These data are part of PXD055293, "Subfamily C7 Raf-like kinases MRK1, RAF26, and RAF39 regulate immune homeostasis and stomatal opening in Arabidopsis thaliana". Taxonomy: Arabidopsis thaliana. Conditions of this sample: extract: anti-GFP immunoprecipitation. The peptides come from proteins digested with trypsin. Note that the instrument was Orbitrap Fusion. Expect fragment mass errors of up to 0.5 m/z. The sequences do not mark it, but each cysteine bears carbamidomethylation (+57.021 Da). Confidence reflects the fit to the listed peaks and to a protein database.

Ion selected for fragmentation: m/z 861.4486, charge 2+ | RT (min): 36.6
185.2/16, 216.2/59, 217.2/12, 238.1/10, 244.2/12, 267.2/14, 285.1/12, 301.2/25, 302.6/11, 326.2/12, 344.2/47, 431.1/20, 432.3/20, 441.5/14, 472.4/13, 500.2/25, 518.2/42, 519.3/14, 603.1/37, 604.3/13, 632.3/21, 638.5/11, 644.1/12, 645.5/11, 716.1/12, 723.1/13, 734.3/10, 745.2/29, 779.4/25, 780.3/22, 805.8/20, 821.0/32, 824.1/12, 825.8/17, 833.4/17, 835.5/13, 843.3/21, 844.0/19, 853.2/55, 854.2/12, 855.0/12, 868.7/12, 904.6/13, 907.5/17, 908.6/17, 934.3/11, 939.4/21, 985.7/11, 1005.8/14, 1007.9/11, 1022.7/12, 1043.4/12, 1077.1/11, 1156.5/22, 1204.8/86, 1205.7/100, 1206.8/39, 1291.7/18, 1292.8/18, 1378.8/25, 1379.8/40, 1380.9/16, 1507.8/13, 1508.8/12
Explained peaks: [(1204.8, "y11"), (216.2, "b2"), (344.2, "b3"), (518.2, "b5"), (603.1, "y11++"), (1378.8, "y13"), (301.2, "y3"), (500.2, "b5-H2O"), (779.4, "y7"), (632.3, "y6"), (432.3, "y4"), (431.1, "b4"), (1292.8, "y12 M+1"), (1291.7, "y12"), (907.5, "y8"), (519.3, "b5 M+1"), (326.2, "b3-H2O"), (244.2, "y2")]
Best match: SKQSSPSLQFSLMGPK [0.99]
Elemental formula: C75H124N20O24S | Precursor error: +0.5 ppm | Explained intensity: 38% | Bond coverage: 10 of 15 | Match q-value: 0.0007 | Neutral mass: 1720.883 Da